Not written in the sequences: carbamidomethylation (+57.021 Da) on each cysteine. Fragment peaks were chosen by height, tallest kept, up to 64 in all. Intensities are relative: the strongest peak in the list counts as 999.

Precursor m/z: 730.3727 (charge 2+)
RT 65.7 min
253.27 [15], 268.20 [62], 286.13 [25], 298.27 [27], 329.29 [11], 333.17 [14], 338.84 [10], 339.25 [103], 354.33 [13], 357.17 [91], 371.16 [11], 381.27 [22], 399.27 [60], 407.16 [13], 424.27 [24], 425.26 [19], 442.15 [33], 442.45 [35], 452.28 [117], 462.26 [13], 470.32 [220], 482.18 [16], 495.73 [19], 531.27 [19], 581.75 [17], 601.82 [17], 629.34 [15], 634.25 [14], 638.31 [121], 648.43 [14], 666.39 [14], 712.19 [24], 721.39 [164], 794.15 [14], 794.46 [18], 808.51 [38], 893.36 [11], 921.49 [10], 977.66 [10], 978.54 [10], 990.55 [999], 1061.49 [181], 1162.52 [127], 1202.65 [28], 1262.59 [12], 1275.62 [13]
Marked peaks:
333.17: y(3) +GEK
462.26: y(4) +E
990.55: y(9)
1061.49: y(10) +A
1162.52: y(11) +T
638.31: y(12)++ +L
298.27: b(3) +IAL
399.27: b(4) +T
470.32: b(5) +A
381.27: b(4)-H2O
452.28: b(5)-H2O
808.51: b(8)-H2O
442.45: a(5)
721.39: precursor-H2O++
Leading candidate: IALTAPVCTAEGEK 99%
Monoisotopic mass: 1458.7388 Da
Precursor mass error: -5.5 ppm
Explained intensity: 75%
Backbone bonds with an ion: 6 of 13
From protein: protein-synthesizing GTPase (AB1Y20_012832, A0AB34ILW7)
Position in protein: 417-430
Protein's organism: Prymnesium parvum
Measured neutral mass: 1458.731 Da

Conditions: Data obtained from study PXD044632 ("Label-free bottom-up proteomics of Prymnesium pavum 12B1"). The sample was obtained from Prymnesium parvum. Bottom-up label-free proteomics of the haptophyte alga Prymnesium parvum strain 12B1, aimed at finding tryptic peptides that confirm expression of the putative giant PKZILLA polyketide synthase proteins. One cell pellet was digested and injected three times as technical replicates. Sample details: strain: 12B1; material: lyophilized cell pellet; extract: tryptic peptides (urea/SDS lysate). The proteins had been digested by trypsin. Acquisition: CID on Orbitrap Fusion. Low-resolution MS/MS; allow 0.5 m/z on fragment masses.